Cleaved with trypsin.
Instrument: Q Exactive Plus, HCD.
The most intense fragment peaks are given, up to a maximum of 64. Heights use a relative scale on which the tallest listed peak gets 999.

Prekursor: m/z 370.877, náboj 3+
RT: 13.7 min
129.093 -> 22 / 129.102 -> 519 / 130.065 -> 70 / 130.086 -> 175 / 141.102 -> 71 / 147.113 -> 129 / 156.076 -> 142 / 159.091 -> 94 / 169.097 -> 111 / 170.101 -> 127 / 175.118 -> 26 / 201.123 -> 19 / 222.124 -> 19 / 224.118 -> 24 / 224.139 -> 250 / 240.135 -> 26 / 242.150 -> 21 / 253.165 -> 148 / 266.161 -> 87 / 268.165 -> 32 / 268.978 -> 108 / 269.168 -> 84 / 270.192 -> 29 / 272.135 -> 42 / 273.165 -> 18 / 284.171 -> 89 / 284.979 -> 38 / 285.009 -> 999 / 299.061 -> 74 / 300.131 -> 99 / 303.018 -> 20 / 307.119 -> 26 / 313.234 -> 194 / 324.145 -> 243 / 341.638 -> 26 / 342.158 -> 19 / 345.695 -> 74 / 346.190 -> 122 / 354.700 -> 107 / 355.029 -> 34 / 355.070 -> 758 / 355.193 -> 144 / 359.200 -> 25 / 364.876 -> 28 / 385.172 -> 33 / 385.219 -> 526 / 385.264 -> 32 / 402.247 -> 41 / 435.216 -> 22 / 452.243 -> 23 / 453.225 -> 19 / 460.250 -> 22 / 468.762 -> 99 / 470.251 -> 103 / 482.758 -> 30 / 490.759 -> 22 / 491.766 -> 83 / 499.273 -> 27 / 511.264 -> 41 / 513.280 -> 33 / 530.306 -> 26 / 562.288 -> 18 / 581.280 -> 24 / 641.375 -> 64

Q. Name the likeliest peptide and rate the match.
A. IRDQKWHK [99%]

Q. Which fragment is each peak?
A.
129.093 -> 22 none / 129.102 -> 519 y1-H2O / 130.065 -> 70 none / 130.086 -> 175 y1-NH3 / 141.102 -> 71 none / 147.113 -> 129 y1 / 156.076 -> 142 none / 159.091 -> 94 immonium W / 169.097 -> 111 none / 170.101 -> 127 none / 175.118 -> 26 none / 201.123 -> 19 none / 222.124 -> 19 none / 224.118 -> 24 none / 224.139 -> 250 none / 240.135 -> 26 none / 242.150 -> 21 none / 253.165 -> 148 b2-NH3 / 266.161 -> 87 y2-H2O / 268.165 -> 32 none / 268.978 -> 108 none / 269.168 -> 84 none / 270.192 -> 29 b2 / 272.135 -> 42 none / 273.165 -> 18 none / 284.171 -> 89 y2 / 284.979 -> 38 none / 285.009 -> 999 none / 299.061 -> 74 none / 300.131 -> 99 none / 303.018 -> 20 none / 307.119 -> 26 none / 313.234 -> 194 none / 324.145 -> 243 none / 341.638 -> 26 none / 342.158 -> 19 none / 345.695 -> 74 none / 346.190 -> 122 none / 354.700 -> 107 none / 355.029 -> 34 none / 355.070 -> 758 none / 355.193 -> 144 y5-NH3^2+ / 359.200 -> 25 none / 364.876 -> 28 precursor-H2O^3+ / 385.172 -> 33 none / 385.219 -> 526 b3 / 385.264 -> 32 none / 402.247 -> 41 none / 435.216 -> 22 none / 452.243 -> 23 y3-H2O / 453.225 -> 19 y3-NH3 / 460.250 -> 22 none / 468.762 -> 99 none / 470.251 -> 103 y3 / 482.758 -> 30 b7^2+ / 490.759 -> 22 y7-NH3^2+ / 491.766 -> 83 none / 499.273 -> 27 y7^2+ / 511.264 -> 41 none / 513.280 -> 33 b4 / 530.306 -> 26 none / 562.288 -> 18 none / 581.280 -> 24 none / 641.375 -> 64 b5

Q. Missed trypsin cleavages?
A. No cut occurred after R2 and K5, so the count is 2.

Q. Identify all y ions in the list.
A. y1, y2, y3 and y7.